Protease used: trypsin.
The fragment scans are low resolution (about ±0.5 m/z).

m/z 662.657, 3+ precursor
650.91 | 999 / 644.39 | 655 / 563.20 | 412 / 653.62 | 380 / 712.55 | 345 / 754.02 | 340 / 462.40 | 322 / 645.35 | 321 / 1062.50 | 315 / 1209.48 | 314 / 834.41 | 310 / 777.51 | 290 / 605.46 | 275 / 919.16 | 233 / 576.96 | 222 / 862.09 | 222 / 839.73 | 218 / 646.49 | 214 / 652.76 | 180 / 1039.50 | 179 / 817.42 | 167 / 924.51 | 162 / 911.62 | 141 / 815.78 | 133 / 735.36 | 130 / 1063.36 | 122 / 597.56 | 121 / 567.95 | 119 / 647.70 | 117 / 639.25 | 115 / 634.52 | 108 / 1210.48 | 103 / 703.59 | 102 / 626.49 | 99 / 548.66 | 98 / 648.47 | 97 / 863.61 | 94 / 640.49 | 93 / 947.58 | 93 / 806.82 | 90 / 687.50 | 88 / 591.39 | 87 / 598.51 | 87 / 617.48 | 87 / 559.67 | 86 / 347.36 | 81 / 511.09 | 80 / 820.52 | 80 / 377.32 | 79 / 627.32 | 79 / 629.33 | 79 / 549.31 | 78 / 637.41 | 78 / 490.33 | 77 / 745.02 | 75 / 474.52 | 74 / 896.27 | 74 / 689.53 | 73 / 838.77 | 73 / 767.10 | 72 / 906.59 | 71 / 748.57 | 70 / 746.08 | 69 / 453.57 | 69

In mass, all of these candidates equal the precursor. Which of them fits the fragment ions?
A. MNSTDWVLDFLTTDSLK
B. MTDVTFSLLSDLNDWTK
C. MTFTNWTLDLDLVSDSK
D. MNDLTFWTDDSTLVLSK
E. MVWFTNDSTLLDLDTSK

Answer: A, MNSTDWVLDFLTTDSLK. Number of matched b and y ions: 14 for A, 4 for B, 1 for C, 4 for D and 1 for E.

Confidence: 99%
Annotation:
y3+ +SLK	347.36
y4+ +D	462.40
y5+ +T	563.20
y7+ +LT	777.51
y8+ +F	924.51
y9+ +D	1039.50
y10++ +L	576.96
y11++ +V	626.49
b5+	549.31
b6+ +W	735.36
b7+ +V	834.41
b8+ +L	947.58
b8++	474.52
b9+ +D	1062.50
b10+ +F	1209.48
b10++	605.46
b12++ +LT	712.55
b14++ +TD	820.52
y8-H2O+	906.59
y10-H2O++	567.95
y11-H2O++	617.48
y15-H2O++	862.09
y16-H2O++	919.16
b7-NH3+	817.42
b12-H2O++	703.59
b13-H2O++	754.02
b16-H2O++	911.62
b9+ iso1	1063.36
b10+ iso1	1210.48